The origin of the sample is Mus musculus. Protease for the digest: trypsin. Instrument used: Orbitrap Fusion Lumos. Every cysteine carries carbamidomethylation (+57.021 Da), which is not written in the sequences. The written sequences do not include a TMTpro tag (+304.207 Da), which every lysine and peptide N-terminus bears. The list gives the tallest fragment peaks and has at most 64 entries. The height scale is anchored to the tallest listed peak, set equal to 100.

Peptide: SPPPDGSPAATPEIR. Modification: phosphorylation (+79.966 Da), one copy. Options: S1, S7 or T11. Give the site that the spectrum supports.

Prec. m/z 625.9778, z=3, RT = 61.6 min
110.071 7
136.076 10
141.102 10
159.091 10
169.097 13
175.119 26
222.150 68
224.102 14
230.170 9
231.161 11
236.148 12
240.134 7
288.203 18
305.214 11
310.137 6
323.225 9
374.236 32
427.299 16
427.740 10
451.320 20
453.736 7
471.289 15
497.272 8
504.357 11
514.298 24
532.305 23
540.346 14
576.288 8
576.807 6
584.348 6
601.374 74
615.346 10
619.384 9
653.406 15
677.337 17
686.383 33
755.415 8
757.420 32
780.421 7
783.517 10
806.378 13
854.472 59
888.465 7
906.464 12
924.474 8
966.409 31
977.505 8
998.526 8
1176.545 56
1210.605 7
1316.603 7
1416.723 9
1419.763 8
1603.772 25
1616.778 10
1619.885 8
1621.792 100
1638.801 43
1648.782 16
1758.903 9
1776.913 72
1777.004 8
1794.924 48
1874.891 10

A fit to y10 at 998.526 and y12 at 1210.605 is obtained with S1 and not with S7. The assignment to S1 agrees with y6 at 686.383, y7 at 757.420 and y8 at 854.472, while the assignment to T11 does not. The site turns out to be S1: S[Phospho]PPPDGSPAATPEIR.

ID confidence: confident
Identified fragments: y1 = 175.119, PAA internal = 240.134, y2 = 288.203, whole tag = 305.214, PPD internal = 310.137, y8++ = 427.740, b2-H3PO4 = 471.289, y4-NH3 = 497.272, y4 = 514.298, y5 = 615.346, y6 = 686.383, y7 = 757.420, b5-H3PO4 = 780.421, y8 = 854.472, b7-H3PO4 = 924.474, y10 = 998.526, y12 = 1210.605